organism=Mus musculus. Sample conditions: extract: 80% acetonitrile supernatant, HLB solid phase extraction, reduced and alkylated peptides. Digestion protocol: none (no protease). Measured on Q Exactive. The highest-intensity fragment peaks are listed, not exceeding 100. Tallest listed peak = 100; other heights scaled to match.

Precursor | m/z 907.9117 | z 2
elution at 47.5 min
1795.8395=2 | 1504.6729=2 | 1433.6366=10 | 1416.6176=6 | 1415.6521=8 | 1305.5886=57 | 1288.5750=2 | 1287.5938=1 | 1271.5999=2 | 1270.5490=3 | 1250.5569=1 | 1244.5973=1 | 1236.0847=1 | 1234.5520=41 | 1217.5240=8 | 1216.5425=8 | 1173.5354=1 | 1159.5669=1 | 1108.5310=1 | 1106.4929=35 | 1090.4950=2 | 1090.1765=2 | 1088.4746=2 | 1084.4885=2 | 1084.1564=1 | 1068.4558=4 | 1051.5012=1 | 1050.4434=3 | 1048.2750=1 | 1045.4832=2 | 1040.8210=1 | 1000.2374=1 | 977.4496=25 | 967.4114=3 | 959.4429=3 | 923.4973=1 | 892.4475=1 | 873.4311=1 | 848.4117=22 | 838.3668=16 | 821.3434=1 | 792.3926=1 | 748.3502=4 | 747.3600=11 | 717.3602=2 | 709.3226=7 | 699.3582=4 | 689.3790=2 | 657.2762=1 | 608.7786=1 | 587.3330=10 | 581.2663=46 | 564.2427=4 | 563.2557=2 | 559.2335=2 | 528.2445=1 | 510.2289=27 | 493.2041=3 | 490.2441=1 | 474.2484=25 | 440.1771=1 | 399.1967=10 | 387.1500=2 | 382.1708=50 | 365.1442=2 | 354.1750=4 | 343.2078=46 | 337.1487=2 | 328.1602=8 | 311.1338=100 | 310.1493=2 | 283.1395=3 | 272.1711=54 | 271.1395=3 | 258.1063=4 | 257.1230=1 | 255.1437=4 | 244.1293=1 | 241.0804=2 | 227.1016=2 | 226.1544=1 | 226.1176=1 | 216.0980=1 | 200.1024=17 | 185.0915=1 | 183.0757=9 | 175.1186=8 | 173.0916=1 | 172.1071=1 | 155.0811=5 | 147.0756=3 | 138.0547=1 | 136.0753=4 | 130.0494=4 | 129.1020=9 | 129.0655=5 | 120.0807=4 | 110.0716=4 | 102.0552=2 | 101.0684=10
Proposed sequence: [Gln->pyro-Glu]-QAQAQAQEETC[Carbamidomethyl]IMAPR
Probability: 99%
Could also be: n/a
Modified residues: cyclisation to pyroglutamate on the N-terminus and carbamidomethylation on C11; Theoretical neutral mass: 1813.8087 Da; Share of listed intensity explained: 85%; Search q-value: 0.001; Neutral mass: 1813.809 Da; Residues whose order the peaks leave open: Q1-A2
Assigned peaks:
175.12 → y1 +R
272.17 → y2 +P
343.21 → y3 +A
474.25 → y4 +M
587.33 → y5 +I
747.36 → y6 +C[Carbamidomethyl]
848.41 → y7 +T
977.45 → y8 +E
1106.49 → y9 +E
1234.55 → y10 +Q
1305.59 → y11 +A
1433.64 → y12 +Q
1504.67 → y13 +A
183.08 → b2 +[Gln->pyro-Glu]-QA
311.13 → b3 +Q
382.17 → b4 +A
510.23 → b5 +Q
581.27 → b6 +A
709.32 → b7 +Q
838.37 → b8 +E
967.41 → b9 +E
1068.46 → b10 +T
255.14 → y2-NH3
959.44 → y8-H2O
1088.47 → y9-H2O
1216.54 → y10-H2O
1217.52 → y10-NH3
608.78 → y10-H2O++
1416.62 → y12-NH3
365.14 → b4-NH3
493.20 → b5-NH3
563.26 → b6-H2O
564.24 → b6-NH3
821.34 → b8-NH3
1050.44 → b10-H2O
155.08 → a2
283.14 → a3
354.18 → a4
172.11 → internal AQ-CO
200.10 → internal AQ
258.11 → internal QE
271.14 → internal AQA
328.16 → internal QAQ
387.15 → internal QEE
399.20 → internal AQAQ
102.06 → E immonium